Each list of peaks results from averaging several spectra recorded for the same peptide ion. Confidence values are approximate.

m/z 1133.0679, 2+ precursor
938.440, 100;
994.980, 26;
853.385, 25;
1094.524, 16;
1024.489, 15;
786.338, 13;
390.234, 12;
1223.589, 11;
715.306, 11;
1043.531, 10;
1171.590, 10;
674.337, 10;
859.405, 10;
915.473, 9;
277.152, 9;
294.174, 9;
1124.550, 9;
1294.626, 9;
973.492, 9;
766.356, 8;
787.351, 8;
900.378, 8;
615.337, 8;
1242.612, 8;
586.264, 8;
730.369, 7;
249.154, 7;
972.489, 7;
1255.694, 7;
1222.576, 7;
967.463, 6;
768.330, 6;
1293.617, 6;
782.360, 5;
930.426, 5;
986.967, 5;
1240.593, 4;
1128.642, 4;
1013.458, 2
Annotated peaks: 294.174 = y2+ | 766.356 = y6+ | 853.385 = y7+ | 1094.524 = y10+ | 1222.576 = y11+ | 1293.617 = y12+ | 938.440 = y17++ | 994.980 = y18++ | 277.152 = b2+ | 390.234 = b3+ | 615.337 = b5+ | 730.369 = b6+ | 859.405 = b7+ | 972.489 = b8+ | 1043.531 = b9+ | 1171.590 = b10+ | 1242.612 = b11+ | 249.154 = a2+ | 1124.550 = prec-NH3++ | 973.492 = b8+ 13C | 1294.626 = y12+ 13C
Peptide: IYLPQDELAQAGLSDEDIFK 99%
Mods: none | Monoisotopic mass: 2264.1212 Da | Cleavages seen: 12 of 19 | Taxon: Zea mays | Order not shown by the fragments: I1-Y2, P4-Q5, G12-L13, D15-I18, F19-K20

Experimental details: Source species: Zea mays. Peptides were fragmented with CID.